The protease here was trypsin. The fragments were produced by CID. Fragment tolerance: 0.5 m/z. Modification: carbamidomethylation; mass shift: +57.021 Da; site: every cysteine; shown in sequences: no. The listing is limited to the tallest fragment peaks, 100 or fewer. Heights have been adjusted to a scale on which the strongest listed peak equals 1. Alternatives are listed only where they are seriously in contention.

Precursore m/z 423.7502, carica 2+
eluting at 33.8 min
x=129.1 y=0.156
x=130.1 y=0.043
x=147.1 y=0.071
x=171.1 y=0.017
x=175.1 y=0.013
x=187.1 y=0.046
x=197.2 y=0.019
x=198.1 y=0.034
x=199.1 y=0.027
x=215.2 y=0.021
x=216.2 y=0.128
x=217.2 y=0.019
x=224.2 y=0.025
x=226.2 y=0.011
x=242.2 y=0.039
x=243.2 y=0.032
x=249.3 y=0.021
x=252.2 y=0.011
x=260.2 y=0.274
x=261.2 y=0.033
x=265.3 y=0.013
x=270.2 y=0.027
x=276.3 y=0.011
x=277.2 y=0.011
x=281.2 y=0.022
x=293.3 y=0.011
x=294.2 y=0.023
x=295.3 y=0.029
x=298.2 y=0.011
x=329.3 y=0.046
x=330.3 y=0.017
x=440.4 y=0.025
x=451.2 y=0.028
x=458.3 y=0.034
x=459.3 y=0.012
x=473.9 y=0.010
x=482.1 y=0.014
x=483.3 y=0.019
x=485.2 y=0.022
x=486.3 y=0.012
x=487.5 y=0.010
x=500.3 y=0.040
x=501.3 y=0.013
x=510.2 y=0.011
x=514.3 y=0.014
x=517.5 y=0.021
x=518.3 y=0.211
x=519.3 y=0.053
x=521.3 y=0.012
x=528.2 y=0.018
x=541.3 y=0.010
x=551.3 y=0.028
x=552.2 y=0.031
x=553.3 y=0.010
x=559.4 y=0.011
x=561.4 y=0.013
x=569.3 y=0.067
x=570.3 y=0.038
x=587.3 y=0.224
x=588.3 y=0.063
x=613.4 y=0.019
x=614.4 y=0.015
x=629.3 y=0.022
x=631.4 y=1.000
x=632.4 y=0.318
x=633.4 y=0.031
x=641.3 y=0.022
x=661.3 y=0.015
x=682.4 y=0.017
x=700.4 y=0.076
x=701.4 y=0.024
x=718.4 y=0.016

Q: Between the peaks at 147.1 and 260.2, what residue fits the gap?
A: Measured gap 113.1 versus residue mass 113.1: a match to leucine or isoleucine (L/I).

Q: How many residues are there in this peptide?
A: A total of 7 residues.

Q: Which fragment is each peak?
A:
- 631.4: y5+
- 632.4: y5+ iso1
- 260.2: y2+
- 587.3: b5+
- 518.3: y4+
- 129.1: y1-H2O+
- 216.2: b2+
- 700.4: b6+
- 147.1: y1+
- 569.3: b5-H2O+
- 588.3: b5+ iso1
- 519.3: y4+ iso1
- 329.3: b3+
- 500.3: y4-H2O+
- 242.2: y2-H2O+
- 458.3: b4+
- 198.1: b2-H2O+
- 440.4: b4-H2O+
- 701.4: b6+ iso1
- 459.3: b4+ iso1

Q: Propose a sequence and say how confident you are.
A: SKLEELK
Estimated probability: 98%

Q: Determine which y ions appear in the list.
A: y1, y2, y4 and y5.

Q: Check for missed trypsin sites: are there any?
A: Total missed: 1 (after K2).

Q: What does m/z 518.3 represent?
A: m/z 518.3 = y4+; the last 4 residues (EELK), charge 1+.